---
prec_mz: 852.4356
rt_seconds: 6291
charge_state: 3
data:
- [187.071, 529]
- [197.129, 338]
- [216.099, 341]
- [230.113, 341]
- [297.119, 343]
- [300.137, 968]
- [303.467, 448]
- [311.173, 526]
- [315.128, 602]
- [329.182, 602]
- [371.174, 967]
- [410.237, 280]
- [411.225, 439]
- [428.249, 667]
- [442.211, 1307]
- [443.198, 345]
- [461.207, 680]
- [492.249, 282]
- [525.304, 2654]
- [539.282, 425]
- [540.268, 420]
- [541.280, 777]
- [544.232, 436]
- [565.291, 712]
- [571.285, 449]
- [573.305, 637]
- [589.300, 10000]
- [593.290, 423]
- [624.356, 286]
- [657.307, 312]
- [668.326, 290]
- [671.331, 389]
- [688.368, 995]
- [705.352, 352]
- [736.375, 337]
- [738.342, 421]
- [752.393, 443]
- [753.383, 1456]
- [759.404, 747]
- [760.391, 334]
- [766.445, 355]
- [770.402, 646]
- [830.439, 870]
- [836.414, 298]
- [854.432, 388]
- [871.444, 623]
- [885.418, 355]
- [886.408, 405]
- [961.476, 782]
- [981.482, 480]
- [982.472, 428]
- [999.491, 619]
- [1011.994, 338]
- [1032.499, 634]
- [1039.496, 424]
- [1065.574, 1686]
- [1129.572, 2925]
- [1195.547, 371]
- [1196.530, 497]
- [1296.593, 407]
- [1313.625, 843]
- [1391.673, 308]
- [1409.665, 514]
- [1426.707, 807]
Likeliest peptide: QSIVENVTQGEQIPAMAAVPPTM[+15.9949]K - 99%
Formula: C109H183N29O37S2 | Calculated monoisotopic mass: 2554.2771 Da | Mass error: +3.1 ppm | From protein: Oligopeptide ABC transporter (Binding lipoprotein) (BATR1942_03350, A0ABM5LUU7)
Peaks accounted for: 492.249 y_4; 589.300 y_5; 688.368 y_6; 759.404 y_7; 830.439 y_8; 961.476 y_9; 1129.572 y_11; 565.291 y_11^2; 216.099 b_2; 329.182 b_3; 428.249 b_4; 671.331 b_6; 770.402 b_7; 871.444 b_8; 999.491 b_9; 1313.625 b_12; 1426.707 b_13; 525.304 y_5-CH4SO; 571.285 y_5-H2O; 766.445 y_8-CH4SO; 1065.574 y_11-CH4SO; 311.173 b_3-H2O; 410.237 b_4-H2O; 411.225 b_4-NH3; 539.282 b_5-H2O; 540.268 b_5-NH3; 752.393 b_7-H2O; 753.383 b_7-NH3; 854.432 b_8-NH3; 981.482 b_9-H2O; 982.472 b_9-NH3; 1039.496 b_10-NH3; 1296.593 b_12-NH3; 1409.665 b_13-NH3; 187.071 int(GE); 197.129 int(VP); 230.113 int(TQ); 297.119 int(QGE-H2O); 300.137 int(PAM); 315.128 int(QGE); 371.174 int(PAMA); 442.211 int(PAMAA); 443.198 int(PPTM[+15.9949]); 541.280 int(PAMAAV)

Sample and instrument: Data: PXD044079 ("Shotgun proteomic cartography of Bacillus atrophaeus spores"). Source organism: Bacillus atrophaeus ATCC 9372. Sample conditions: strain: ATCC 9372; material: spores; extract: SDS-PAGE single band, trypsin digest. The digesting enzyme was trypsin. Spectra from Q Exactive HF.